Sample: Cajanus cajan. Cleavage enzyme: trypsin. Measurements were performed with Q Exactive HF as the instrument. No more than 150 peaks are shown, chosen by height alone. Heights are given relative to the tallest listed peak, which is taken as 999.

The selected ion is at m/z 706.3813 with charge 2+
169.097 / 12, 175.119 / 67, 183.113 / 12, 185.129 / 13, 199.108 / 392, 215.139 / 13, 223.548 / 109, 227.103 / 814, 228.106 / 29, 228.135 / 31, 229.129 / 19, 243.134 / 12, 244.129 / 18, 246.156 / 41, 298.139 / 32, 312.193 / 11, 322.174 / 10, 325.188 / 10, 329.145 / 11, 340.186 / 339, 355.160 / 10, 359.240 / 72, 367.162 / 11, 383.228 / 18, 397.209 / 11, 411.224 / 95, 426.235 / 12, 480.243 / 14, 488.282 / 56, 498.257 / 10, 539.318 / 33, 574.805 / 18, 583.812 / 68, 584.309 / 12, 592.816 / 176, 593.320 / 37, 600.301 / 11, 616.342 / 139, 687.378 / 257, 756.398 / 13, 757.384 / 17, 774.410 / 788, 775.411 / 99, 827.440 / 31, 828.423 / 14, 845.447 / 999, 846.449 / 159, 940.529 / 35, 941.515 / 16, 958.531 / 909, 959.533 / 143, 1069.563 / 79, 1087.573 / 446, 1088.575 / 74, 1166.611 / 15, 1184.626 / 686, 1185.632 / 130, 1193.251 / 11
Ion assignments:
175.12: y1
246.16: y2
359.24: y3
488.28: y4
616.34: y5
687.38: y6
774.41: y7
845.45: y8
958.53: y9
1087.57: y10
1184.63: y11
592.82: y11²⁺
228.14: b3
325.19: b4
1166.61: b12
229.13: y2-NH3
756.40: y7-H2O
757.38: y7-NH3
827.44: y8-H2O
828.42: y8-NH3
940.53: y9-H2O
1069.56: y10-H2O
583.81: y11-H2O²⁺
185.13: internal LA
199.11: internal PE-CO
215.14: internal EL-CO
227.10: internal PE
243.13: internal EL
322.17: internal PEL-H2O
329.15: internal AQE
340.19: internal PEL
411.22: internal PELA
498.26: internal PELAS
228.11: internal PE isotope
584.31: y11-H2O²⁺ isotope
593.32: y11²⁺ isotope
775.41: y7 isotope
846.45: y8 isotope
959.53: y9 isotope
1088.58: y10 isotope
1185.63: y11 isotope
First choice: AGVPELASAQELAR (confidence 0.99)
Mods: none
Formula: C60H102N18O21
Theoretical neutral mass: 1410.7467 Da
Precursor mass error: +1.0 ppm
Intensity explained: 95%
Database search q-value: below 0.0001
Protein match: NAD(P)-binding domain-containing protein (KK1_033192, A0A151RRZ0)
Observed mass: 1410.748 Da